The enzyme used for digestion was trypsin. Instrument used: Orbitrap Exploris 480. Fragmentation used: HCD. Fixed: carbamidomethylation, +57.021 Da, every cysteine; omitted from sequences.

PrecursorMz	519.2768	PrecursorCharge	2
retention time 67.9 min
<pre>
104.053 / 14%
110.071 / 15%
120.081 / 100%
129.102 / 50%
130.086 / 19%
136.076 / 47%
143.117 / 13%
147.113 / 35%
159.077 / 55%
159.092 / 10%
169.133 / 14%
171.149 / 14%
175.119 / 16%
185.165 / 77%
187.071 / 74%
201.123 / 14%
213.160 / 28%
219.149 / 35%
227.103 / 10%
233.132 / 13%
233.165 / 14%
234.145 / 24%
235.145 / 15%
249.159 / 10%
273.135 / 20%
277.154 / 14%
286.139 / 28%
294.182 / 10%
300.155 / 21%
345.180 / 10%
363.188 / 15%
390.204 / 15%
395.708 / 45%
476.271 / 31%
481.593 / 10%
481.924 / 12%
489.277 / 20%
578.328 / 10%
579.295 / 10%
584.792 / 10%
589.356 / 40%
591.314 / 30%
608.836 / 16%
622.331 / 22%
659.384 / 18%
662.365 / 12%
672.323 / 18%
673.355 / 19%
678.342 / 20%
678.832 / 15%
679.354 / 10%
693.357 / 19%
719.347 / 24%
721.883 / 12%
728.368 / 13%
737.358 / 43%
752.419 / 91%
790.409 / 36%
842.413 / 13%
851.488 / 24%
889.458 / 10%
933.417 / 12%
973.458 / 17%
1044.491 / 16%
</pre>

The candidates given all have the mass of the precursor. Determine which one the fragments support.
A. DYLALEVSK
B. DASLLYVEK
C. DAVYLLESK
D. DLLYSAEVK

The answer is DAVYLLESK, option C.

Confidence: 0.90
Identified fragments: 129.102 y1-H2O | 130.086 y1-NH3 | 136.076 imm Y | 147.113 y1 | 159.077 a2 | 187.071 b2 | 234.145 y2 | 286.139 b3 | 345.180 y3-H2O | 363.188 y3 | 476.271 y4 | 589.356 y5 | 752.419 y6 | 851.488 y7
Looks chimeric with: VLADLAMNHPEAFK (3+), giving 213.160 b2 | 294.182 y2 | 591.314 y5 | 728.368 y6 | 842.413 y7 | 973.458 y8 | 1044.491 y9